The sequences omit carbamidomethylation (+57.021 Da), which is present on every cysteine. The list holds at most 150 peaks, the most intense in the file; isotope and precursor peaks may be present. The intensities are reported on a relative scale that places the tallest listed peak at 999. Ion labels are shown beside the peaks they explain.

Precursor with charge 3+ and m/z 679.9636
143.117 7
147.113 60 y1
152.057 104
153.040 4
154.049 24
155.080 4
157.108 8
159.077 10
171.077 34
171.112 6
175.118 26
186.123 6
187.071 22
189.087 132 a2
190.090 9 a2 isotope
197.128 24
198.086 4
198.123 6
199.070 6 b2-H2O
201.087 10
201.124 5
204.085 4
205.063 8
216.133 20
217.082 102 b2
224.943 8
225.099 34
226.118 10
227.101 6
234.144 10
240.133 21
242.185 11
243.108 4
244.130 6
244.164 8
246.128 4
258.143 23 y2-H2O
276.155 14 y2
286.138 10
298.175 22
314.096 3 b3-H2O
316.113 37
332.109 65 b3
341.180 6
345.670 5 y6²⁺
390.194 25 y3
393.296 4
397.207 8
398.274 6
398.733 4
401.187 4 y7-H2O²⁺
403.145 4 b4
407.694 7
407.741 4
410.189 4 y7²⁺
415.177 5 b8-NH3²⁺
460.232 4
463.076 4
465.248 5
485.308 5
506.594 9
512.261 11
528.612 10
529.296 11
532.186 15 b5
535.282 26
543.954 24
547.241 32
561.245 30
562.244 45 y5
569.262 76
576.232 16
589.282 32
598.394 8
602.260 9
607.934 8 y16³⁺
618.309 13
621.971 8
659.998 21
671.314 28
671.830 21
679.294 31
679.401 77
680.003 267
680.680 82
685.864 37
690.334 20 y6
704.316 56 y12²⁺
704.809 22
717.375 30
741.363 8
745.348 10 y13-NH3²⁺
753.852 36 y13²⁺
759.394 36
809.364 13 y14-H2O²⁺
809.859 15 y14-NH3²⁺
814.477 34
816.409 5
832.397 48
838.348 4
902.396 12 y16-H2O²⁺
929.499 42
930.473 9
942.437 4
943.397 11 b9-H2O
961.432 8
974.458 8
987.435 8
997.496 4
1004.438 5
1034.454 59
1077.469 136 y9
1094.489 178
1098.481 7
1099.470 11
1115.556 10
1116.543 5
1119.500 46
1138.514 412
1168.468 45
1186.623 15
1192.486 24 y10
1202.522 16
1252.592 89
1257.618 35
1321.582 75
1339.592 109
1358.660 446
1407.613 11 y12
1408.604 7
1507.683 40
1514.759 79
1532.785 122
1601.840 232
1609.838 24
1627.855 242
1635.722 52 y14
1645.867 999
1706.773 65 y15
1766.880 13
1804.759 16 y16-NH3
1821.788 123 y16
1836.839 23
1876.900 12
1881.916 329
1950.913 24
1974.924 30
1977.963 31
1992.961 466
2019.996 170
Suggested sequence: SEDAEVSKDEEEKGDNEK (0.99)
Elemental formula: C80H128N22O40; Intensity explained: 16%; Backbone bonds with an ion: 13 of 17; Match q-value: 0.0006; Residues the ladder does not order: S1-E2, S7-K8, G14-D15

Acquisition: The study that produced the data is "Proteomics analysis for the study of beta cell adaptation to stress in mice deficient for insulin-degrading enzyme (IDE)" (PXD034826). The biological material was derived from Mus musculus. The proteins were cleaved with trypsin. Spectra were acquired on timsTOF. These are deconvoluted peaks, so an ion of higher charge, the precursor included, can appear at its 1+ m/z.